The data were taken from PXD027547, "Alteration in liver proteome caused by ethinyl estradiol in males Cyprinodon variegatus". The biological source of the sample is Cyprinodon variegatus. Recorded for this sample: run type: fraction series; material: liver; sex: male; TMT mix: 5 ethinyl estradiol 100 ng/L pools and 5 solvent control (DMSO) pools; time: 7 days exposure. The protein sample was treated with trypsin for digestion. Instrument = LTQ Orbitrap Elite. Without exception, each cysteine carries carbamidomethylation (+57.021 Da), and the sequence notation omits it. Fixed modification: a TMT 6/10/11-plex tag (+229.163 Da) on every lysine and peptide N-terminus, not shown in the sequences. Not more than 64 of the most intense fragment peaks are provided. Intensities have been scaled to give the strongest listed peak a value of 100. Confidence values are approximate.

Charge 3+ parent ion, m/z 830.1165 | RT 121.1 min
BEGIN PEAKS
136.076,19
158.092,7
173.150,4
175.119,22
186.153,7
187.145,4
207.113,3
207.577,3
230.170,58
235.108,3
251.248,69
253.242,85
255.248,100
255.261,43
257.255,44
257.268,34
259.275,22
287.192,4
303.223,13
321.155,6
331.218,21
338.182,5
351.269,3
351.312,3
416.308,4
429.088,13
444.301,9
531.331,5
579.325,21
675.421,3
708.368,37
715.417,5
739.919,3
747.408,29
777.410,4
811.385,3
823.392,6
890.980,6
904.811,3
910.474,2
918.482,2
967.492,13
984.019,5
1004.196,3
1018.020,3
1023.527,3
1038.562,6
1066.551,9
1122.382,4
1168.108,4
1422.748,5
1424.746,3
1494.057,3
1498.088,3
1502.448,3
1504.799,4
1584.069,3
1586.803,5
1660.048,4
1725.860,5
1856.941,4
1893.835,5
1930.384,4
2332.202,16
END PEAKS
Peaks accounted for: y1 (175.119); y2 (338.182); y5 (579.325); y6 (708.368); y7 (823.392); y14 (1856.941); b1 (331.218); b2 (444.301); b3 (531.331); b5 (747.408); b6 (910.474); b7 (967.492); b8 (1066.551); b12++ (890.980); b14++ (984.019); y1-NH3 (158.092); y2-NH3 (321.155); a1 (303.223); a2 (416.308); a8 (1038.562); int. LKED (715.417); Imm-Y (136.076); whole tag (230.170)
Interpretation: TISTDYGVLKEDEGIAYR [0.99]
Molecular formula: C105[13C]8H180N24[15N]2O36; Monoisotopic mass: 2487.3263 Da; Error: +0.6 ppm; Share of listed intensity explained: 37%; Bond coverage: 14 of 17; Protein: Peroxiredoxin-1 (A0A3Q2E4Z2); Protein positions: 111-128; Protein's organism: Cyprinodon variegatus